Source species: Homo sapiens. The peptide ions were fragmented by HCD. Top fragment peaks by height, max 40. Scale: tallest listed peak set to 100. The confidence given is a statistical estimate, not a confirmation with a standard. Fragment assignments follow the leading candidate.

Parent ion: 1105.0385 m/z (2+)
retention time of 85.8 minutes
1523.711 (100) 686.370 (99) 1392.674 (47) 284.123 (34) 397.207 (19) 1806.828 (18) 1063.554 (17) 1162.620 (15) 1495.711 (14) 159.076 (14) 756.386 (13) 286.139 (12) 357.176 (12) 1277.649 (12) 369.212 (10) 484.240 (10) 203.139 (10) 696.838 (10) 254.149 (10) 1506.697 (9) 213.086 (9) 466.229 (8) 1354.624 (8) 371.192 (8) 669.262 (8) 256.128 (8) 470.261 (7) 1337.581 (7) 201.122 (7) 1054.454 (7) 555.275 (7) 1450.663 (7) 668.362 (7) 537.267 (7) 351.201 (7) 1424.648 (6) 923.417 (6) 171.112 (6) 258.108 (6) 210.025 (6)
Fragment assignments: 203.139 y2 +AL, 686.370 y7, 1354.624 y13, 171.112 b2 +VA, 286.139 b3 +D, 357.176 b4 +A, 470.261 b5 +L, 756.386 b8 +TNA, 1063.554 b11 +VAH, 1162.620 b12 +V, 1277.649 b13 +D, 1392.674 b14 +D, 696.838 b14++, 1523.711 b15 +M, 1806.828 b18 +PN(deam)A, 668.362 y7-H2O, 1506.697 b15-NH3, 1495.711 a15, 159.076 int(SA), 201.122 int(LS), 213.086 int(PN(deam)), 258.108 int(ADA), 284.123 int(PN(deam)A), 371.192 int(ADAL), 397.207 int(PN(deam)AL), 484.240 int(PN(deam)ALS), 555.275 int(PN(deam)ALSA)
Best hit: VADALTNAVAHVDDMPN(deam)ALSAL (very strong, 99%)
PTMs: deamidation on N17; Molecular formula: C94H153N25O34S; Theoretical neutral mass: 2208.0732 Da; Explained intensity: 85%; Bond coverage: 13 of 21; From protein: Hemoglobin subunit alpha (HBA1, P69905); Position in protein: 63-84; Organism: Homo sapiens; Precursor neutral mass: 2208.062 Da